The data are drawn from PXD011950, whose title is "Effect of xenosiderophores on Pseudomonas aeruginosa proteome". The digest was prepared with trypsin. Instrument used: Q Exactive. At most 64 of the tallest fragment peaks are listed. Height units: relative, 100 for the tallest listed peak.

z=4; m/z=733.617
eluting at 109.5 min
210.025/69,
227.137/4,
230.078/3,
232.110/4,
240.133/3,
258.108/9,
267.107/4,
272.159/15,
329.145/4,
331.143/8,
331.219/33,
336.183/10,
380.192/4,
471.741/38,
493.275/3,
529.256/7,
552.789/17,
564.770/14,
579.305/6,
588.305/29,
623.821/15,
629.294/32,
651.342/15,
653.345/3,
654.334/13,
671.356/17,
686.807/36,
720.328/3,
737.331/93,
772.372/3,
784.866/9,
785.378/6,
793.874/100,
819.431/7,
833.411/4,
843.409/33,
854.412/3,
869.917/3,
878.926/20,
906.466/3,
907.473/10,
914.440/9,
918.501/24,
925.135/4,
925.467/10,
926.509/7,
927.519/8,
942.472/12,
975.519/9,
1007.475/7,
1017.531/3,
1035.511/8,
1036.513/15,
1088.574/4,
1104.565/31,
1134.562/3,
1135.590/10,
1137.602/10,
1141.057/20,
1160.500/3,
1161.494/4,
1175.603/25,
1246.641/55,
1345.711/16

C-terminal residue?
Arginine, R.

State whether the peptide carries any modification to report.
No, nothing to report.

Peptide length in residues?
29 residues.

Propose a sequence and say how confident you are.
- SALLEHPAVGEAAVLTDEADAAEPGADRR, 99%

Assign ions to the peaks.
- y2, 331.219
- y6, 671.356
- y6²⁺, 336.183
- y9, 942.472
- y9²⁺, 471.741
- y10²⁺, 529.256
- y11²⁺, 564.770
- y12²⁺, 629.294
- y13²⁺, 686.807
- y14²⁺, 737.331
- y15²⁺, 793.874
- y16²⁺, 843.409
- y17²⁺, 878.926
- y18²⁺, 914.440
- y20²⁺, 1007.475
- y23²⁺, 1141.057
- y27³⁺, 925.135
- b3, 272.159
- b6, 651.342
- b8, 819.431
- b9, 918.501
- b10, 975.519
- b11, 1104.565
- b11²⁺, 552.789
- b12, 1175.603
- b12²⁺, 588.305
- b13, 1246.641
- b13²⁺, 623.821
- b14, 1345.711
- y6-H2O, 653.345
- y6-NH3, 654.334
- y8-NH3, 854.412
- y15-H2O²⁺, 784.866
- y17-H2O²⁺, 869.917
- b12-H2O²⁺, 579.305
- int GEA, 258.108
- int EH, 267.107
- int GEAA, 329.145
- int LEH, 380.192
- int LLEH, 493.275
- y27³⁺ isotope, 925.467

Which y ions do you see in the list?
y2, y6, y9, y10, y11, y12, y13, y14, y15, y16, y17, y18, y20, y23 and y27.

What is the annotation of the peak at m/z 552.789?
m/z 552.789: b11²⁺, the first 11 residues (SALLEHPAVGE), charge 2+.

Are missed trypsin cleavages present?
No cut occurred after R28, so the count is 1.

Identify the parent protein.
AMB antimetabolite synthetase AmbE (ambE, Q9I1H3), residues 859 to 887.